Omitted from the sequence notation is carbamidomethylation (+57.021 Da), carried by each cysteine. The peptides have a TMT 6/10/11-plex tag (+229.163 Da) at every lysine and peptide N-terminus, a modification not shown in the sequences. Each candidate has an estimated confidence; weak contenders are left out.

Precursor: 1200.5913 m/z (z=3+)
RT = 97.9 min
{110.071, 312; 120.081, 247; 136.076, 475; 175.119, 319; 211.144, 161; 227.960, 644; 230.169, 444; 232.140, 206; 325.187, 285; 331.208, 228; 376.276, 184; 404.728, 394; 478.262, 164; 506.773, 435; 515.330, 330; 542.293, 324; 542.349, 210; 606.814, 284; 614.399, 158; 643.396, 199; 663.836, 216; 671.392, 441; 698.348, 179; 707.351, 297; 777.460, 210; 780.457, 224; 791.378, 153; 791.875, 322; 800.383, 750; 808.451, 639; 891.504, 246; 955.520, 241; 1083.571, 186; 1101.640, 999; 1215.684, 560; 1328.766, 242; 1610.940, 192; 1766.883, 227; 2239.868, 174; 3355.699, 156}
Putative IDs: {"LAQEHFGAENSADYADCYLNPLNYVAIVGR": "very strong"}
Modified residues: only the fixed ones
Formula: C157[13C]4H240N41[15N]O50S
Theoretical neutral mass: 3598.7354 Da
Bond coverage: 21 of 29
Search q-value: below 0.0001
Order not fixed by the main ion series: L1-Q3, A12-D13, Y14-A15, D16-Y18, P21-L22, A26-I27
Fragment matches: 1101.640 y_10, 800.383 b_13^2+, 808.451 b_5, 1215.684 y_11, 136.076 imm. Y, 230.169 whole tag, 671.392 b_4, 506.773 b_7^2+, 404.728 b_5^2+, 515.330 y_5, 542.293 b_8^2+, 791.875 b_13-NH3^2+, 175.119 y_1, 110.071 imm. H, 707.351 b_11^2+, 325.187 internal LNP, 606.814 b_9^2+, 120.081 imm. F, 891.504 y_8, 1328.766 y_12, 955.520 b_6, 331.208 y_3, 1766.883 y_15, 780.457 a_5, 663.836 b_10^2+, 542.349 b_3, 777.460 y_7, 232.140 y_2, 643.396 a_4, 1083.571 b_8, 698.348 b_11-H2O^2+, 478.262 b_6^2+, 211.144 internal PL, 614.399 y_6, 791.378 b_13-H2O^2+

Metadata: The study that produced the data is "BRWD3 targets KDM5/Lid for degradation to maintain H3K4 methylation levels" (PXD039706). Species of origin: Drosophila melanogaster. Protein digestion was performed with trypsin. Note that the data were acquired on Orbitrap Fusion with HCD fragmentation.